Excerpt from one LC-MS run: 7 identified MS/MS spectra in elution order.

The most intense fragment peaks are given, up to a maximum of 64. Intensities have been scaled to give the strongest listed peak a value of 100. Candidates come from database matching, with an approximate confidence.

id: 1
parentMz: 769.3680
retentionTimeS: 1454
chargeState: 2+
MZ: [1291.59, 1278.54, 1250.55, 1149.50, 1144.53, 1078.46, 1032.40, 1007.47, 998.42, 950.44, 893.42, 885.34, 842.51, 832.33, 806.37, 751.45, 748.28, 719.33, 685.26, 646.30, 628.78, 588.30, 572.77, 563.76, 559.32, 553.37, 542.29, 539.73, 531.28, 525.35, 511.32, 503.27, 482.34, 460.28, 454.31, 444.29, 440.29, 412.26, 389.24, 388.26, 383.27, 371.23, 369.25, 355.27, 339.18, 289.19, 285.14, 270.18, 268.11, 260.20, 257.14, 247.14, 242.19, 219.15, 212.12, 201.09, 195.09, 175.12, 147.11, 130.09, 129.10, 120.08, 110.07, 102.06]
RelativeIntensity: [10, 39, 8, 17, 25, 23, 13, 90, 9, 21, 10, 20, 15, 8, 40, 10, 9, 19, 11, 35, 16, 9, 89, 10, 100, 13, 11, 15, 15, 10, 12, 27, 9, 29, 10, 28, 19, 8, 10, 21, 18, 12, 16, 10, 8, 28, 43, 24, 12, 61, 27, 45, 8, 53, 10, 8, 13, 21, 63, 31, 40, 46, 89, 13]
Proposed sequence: FVFHGGSGSSDAEIK
Match confidence: 99%
Theoretical neutral mass: 1536.7209 Da
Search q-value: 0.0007
Order taken from the database: F1-V2, S7-D11
Identified fragments:
| m/z | ion |
|---|---|
| 1007.47 | y11 |
| 110.07 | Imm-H |
| 572.77 | y12^2 |
| 147.11 | y1 |
| 260.20 | y2 |
| 219.15 | a2 |
| 120.08 | Imm-F |
| 247.14 | b2 |
| 285.14 | int. FH |
| 129.10 | y1-H2O |
| 1278.54 | b13 |
| 646.30 | y13^2 |
| 130.09 | y1-NH3 |
| 460.28 | y4 |
| 257.14 | int. FH-CO |
| 1144.53 | y12 |
| 1078.46 | b11 |
| 950.44 | y10 |
| 1149.50 | b12 |
| 539.73 | b11^2 |
| 531.28 | b4 |
| 102.06 | Imm-E |
| 195.09 | int. HG |
| 371.23 | y3-H2O |
| 1291.59 | y13 |
| 563.76 | y12-H2O^2 |
| 389.24 | y3 |
| 893.42 | y9 |
| 588.30 | b5 |
| 242.19 | y2-H2O |
| 1250.55 | a13 |
| 201.09 | int. AE |

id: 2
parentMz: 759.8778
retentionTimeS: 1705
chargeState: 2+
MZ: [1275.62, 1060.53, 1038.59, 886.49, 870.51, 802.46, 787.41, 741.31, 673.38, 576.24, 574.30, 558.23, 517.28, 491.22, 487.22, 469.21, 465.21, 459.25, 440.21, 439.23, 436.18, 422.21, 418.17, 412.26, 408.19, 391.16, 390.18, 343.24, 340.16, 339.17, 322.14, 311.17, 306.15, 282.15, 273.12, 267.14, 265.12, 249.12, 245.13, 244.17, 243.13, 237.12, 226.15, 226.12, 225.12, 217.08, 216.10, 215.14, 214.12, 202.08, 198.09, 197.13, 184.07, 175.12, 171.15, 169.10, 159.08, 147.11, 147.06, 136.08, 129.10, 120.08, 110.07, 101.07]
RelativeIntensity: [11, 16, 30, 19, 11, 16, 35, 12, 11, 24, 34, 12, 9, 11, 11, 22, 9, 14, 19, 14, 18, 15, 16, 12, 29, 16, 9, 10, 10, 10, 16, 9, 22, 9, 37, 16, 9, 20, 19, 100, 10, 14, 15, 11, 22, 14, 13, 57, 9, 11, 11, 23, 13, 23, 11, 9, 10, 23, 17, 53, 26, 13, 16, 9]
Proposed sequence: ELGGTC(+71.04)VNVGC(+71.04)VPK with an M+1 precursor
Match confidence: 99%
Theoretical neutral mass: 1516.7378 Da
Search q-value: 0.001
Order taken from the database: E1-L2, G3-T5
Identified fragments:
| m/z | ion |
|---|---|
| 244.17 | y2 |
| 215.14 | a2 |
| 787.41 | y7 |
| 574.30 | y5 |
| 129.10 | y1-H2O |
| 147.11 | y1 |
| 225.12 | b2-H2O |
| 886.49 | y8 |
| 440.21 | b5-H2O |
| 1060.53 | y9 |
| 226.15 | y2-H2O |
| 216.10 | int. GGT |
| 1275.62 | y12 |
| 673.38 | y6 |
| 198.09 | int. GGT-H2O |
| 243.13 | b2 |
| 343.24 | y3 |
| 339.17 | b4-H2O |
| 282.15 | b3-H2O |
| 517.28 | y4 |

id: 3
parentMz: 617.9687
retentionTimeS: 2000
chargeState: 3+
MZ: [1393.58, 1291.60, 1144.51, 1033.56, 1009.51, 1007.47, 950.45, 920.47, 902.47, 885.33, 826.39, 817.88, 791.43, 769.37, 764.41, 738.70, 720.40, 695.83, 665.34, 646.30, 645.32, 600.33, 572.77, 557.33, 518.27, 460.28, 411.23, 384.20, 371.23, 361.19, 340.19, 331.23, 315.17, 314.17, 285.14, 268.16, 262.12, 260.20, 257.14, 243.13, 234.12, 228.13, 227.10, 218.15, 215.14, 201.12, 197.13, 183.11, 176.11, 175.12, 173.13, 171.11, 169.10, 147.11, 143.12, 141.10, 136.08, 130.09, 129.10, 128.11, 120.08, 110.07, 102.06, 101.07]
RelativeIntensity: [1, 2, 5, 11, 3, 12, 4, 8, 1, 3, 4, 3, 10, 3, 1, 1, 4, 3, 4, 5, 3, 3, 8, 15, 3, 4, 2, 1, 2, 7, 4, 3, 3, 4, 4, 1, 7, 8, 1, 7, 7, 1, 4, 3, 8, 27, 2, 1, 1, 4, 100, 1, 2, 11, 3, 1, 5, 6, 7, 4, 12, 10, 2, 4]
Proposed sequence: SLNFVFHGGSGSSDAEIK
Match confidence: 99%
Theoretical neutral mass: 1850.8799 Da
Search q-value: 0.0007
Order taken from the database: S1-L2, G9-D14, A15-E16
Identified fragments:
| m/z | ion |
|---|---|
| 173.13 | a2 |
| 201.12 | b2 |
| 120.08 | Imm-F |
| 1007.47 | y11 |
| 147.11 | y1 |
| 110.07 | Imm-H |
| 260.20 | y2 |
| 572.77 | y12^2 |
| 215.14 | int. EI-CO |
| 262.12 | int. NF |
| 243.13 | int. EI |
| 129.10 | y1-H2O |
| 234.12 | int. NF-CO |
| 361.19 | int. NFV |
| 130.09 | y1-NH3 |
| 646.30 | y13^2 |
| 285.14 | int. FH |
| 826.39 | y16^2 |
| 460.28 | y4 |
| 314.17 | int. AEI |
| 950.45 | y10 |
| 769.37 | y15^2 |
| 695.83 | y14^2 |
| 315.17 | b3 |
| 817.88 | y16-NH3^2 |
| 1291.60 | y13 |
| 102.06 | Imm-E |
| 371.23 | y3-H2O |
| 257.14 | int. FH-CO |
| 183.11 | b2-H2O |
| 384.20 | int. VFH |
| 228.13 | int. LN |

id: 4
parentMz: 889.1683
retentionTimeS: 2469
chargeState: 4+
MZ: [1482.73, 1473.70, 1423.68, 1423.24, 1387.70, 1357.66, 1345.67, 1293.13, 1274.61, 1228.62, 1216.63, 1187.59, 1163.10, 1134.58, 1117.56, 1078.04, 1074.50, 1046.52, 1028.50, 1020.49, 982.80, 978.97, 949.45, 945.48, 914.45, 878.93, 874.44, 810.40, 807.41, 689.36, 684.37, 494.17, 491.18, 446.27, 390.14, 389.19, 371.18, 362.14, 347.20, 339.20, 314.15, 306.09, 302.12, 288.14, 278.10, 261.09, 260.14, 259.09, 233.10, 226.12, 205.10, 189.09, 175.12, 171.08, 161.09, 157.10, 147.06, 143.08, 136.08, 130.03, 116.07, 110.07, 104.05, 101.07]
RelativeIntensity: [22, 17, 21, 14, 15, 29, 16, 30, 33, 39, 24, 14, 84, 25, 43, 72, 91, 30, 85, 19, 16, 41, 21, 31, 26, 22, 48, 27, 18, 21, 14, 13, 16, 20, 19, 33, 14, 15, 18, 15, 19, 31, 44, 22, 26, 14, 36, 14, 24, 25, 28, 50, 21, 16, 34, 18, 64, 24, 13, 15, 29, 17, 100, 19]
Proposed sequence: STMC(+71.04)LTMEEMGLVVEAHHHEVATAGQNEVATR with an M+1 precursor
Match confidence: 99%
Theoretical neutral mass: 3551.6265 Da
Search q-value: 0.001
Order taken from the database: S1-T2, M3-C4, T6-M7, G25-Q26, N27-E28, A30-T31
Identified fragments:
| m/z | ion |
|---|---|
| 104.05 | Imm-M |
| 1028.50 | y19^2 |
| 1163.10 | y22^2 |
| 1078.04 | y20^2 |
| 189.09 | b2 |
| 874.44 | y8 |
| 302.12 | b3-H2O |
| 1117.56 | y11 |
| 978.97 | y18^2 |
| 1228.62 | y23^2 |
| 260.14 | int. C(+71.04)L-CO |
| 161.09 | a2 |
| 945.48 | y9 |
| 306.09 | int. MC(+71.04) |
| 1046.52 | y10 |
| 1293.13 | y24^2 |
| 1357.66 | y25^2 |
| 205.10 | int. TM-CO |
| 810.40 | y15^2 |
| 278.10 | int. MC(+71.04)-CO |
| 914.45 | y17^2 |
| 1134.58 | y21^2 |
| 1216.63 | y12 |
| 233.10 | int. TM |
| 878.93 | y16^2 |
| 1482.73 | y14 |
| 288.14 | int. C(+71.04)L |
| 689.36 | y6 |
| 175.12 | y1 |
| 446.27 | y4 |
| 1020.49 | y28^3 |
| 101.07 | Imm-Q |
| 390.14 | int. MEE |
| 347.20 | y3 |
| 110.07 | Imm-H |
| 1473.70 | y27^2 |
| 491.18 | int. TMEE |
| 982.80 | y27^3 |
| 1345.67 | y13 |
| 171.08 | b2-H2O |
| 362.14 | int. TME |
| 261.09 | int. ME |
| 259.09 | int. EE |
| 494.17 | b4 |

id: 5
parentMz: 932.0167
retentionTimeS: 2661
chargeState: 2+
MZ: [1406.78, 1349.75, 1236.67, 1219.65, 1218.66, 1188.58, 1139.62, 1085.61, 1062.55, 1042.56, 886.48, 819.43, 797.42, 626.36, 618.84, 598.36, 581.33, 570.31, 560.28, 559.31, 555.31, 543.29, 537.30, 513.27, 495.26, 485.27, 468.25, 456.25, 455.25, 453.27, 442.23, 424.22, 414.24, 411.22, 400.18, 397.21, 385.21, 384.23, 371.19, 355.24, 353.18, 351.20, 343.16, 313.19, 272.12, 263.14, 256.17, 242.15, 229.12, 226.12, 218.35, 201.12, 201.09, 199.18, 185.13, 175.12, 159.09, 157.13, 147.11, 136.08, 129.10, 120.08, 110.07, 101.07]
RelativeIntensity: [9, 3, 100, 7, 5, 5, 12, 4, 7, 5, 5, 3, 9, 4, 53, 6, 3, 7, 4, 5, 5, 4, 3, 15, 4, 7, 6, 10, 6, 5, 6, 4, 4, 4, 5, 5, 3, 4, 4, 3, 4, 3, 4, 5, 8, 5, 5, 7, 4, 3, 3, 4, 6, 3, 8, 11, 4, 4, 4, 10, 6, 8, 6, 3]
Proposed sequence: LAAEAGLPPGVLNVVNGDR with an M+1 precursor
Match confidence: 99%
Theoretical neutral mass: 1861.0058 Da
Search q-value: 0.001
Order taken from the database: L1-A2, G10-V11, L12-V14, V15-D18
Identified fragments:
| m/z | ion |
|---|---|
| 1236.67 | y12 |
| 618.84 | y12^2 |
| 513.27 | b6 |
| 1139.62 | y11 |
| 175.12 | y1 |
| 456.25 | b5 |
| 1406.78 | y14 |
| 185.13 | b2 |
| 272.12 | int. AAE |
| 485.27 | a6 |
| 570.31 | y11^2 |
| 1219.65 | y12-NH3 |
| 242.15 | int. AGL |
| 201.09 | int. AE |
| 1042.56 | y10 |
| 1218.66 | y12-H2O |
| 313.19 | int. NVV |
| 886.48 | y8 |
| 256.17 | b3 |
| 384.23 | int. GVLN |
| 157.13 | a2 |
| 626.36 | b7 |
| 371.19 | int. EAGL |
| 495.26 | b6-H2O |
| 560.28 | y5 |
| 351.20 | int. PPGV |
| 1349.75 | y13 |
| 385.21 | b4 |

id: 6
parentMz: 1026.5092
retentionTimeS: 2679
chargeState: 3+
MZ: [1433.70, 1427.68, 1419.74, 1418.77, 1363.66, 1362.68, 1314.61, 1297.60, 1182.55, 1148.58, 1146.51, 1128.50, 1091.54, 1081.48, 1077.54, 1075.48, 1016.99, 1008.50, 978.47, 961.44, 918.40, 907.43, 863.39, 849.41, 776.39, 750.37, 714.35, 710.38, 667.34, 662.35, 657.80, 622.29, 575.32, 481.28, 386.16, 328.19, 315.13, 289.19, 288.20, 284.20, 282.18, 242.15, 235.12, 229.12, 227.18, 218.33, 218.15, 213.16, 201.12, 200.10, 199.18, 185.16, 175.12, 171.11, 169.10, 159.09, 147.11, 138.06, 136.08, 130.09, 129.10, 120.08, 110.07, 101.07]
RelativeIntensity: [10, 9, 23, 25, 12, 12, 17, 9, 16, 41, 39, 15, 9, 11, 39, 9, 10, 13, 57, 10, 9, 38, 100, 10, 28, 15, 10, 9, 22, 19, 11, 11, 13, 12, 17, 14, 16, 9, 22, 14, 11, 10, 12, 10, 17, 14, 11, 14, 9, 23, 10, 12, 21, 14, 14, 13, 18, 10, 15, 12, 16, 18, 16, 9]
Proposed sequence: LVAMTGDGTNDAP(+15.99)ALAQADVAVAMNSGTQAAK with an M+2 precursor
Match confidence: 85%
Other contenders: LVAM(+15.99)TGDGTNDAPALAQADVAVAMNSGTQAAK with an M+2 precursor 5%
The doubt is over which residue is modified.
Theoretical neutral mass: 3074.4649 Da
Order taken from the database: L1-V2, M4-D11, P13-Q17, D19-V20, G27-Q29
Identified fragments for the leading candidate:
| m/z | ion |
|---|---|
| 978.47 | y10 |
| 1148.58 | y12 |
| 1146.51 | b12 |
| 1077.54 | y11 |
| 907.43 | y9 |
| 776.39 | y8 |
| 662.35 | y7 |
| 147.11 | y1 |
| 315.13 | int. QAD |
| 129.10 | y1-H2O |
| 1128.50 | b12-H2O |
| 284.20 | b3 |
| 213.16 | b2 |
| 575.32 | y6 |
| 185.16 | a2 |
| 1362.68 | y14 |
| 130.09 | y1-NH3 |
| 218.15 | y2 |
| 1433.70 | y15 |
| 961.44 | y10-NH3 |
| 242.15 | int. AVA |
| 289.19 | y3 |
| 201.12 | y2-NH3 |
| 1075.48 | b11 |
| 101.07 | Imm-Q |

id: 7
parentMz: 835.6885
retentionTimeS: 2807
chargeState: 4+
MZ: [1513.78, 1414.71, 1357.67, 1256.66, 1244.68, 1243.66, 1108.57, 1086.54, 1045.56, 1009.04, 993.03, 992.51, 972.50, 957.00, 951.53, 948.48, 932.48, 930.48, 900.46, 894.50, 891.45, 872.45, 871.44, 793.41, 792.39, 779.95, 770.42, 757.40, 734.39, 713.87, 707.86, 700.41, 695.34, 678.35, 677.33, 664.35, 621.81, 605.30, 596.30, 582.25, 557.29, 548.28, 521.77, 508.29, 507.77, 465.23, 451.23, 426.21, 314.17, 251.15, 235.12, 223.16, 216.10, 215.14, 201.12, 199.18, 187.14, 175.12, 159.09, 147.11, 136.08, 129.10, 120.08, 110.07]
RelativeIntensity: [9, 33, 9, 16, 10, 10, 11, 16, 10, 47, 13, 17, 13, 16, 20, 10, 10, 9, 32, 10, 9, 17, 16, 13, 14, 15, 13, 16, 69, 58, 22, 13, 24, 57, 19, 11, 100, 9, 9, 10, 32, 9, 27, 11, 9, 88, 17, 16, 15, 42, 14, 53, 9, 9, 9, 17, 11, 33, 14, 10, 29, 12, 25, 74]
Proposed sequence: HIEDSIPHIAELALGGTAVGTGLNTHPEYAVR with an M+1 precursor
Match confidence: 99%
Theoretical neutral mass: 3337.7055 Da
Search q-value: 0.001
Order taken from the database: H1-I2, E3-S5, G15-A18, G20-L23, N24-T25, P27-E28, Y29-V31
Identified fragments:
| m/z | ion |
|---|---|
| 621.81 | b11^2 |
| 465.23 | b8^2 |
| 110.07 | Imm-H |
| 734.39 | y6 |
| 713.87 | b13^2 |
| 678.35 | b12^2 |
| 223.16 | a2 |
| 251.15 | b2 |
| 1414.71 | y13 |
| 175.12 | y1 |
| 557.29 | b10^2 |
| 900.46 | y18^2 |
| 136.08 | Imm-Y |
| 521.77 | b9^2 |
| 695.34 | b6 |
| 707.86 | y13^2 |
| 677.33 | b6-H2O |
| 872.45 | y7+i |
| 992.51 | y20^2 |
| 451.23 | int. HIAE |
| 957.00 | y19^2 |
| 757.40 | y14^2 |
| 1086.54 | y9 |
| 871.44 | y7 |
| 314.17 | int. IAE |
| 235.12 | int. PH |
| 792.39 | b7 |
| 770.42 | b14^2 |
| 508.29 | y4 |
| 582.25 | b5 |
| 216.10 | int. NT |
| 548.28 | b10-H2O^2 |
| 891.45 | y18-H2O^2 |
| 1513.78 | y14 |
| 201.12 | int. SI |

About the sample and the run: Digestion was done with trypsin. The mass spectrometer used for acquisition was Q Exactive.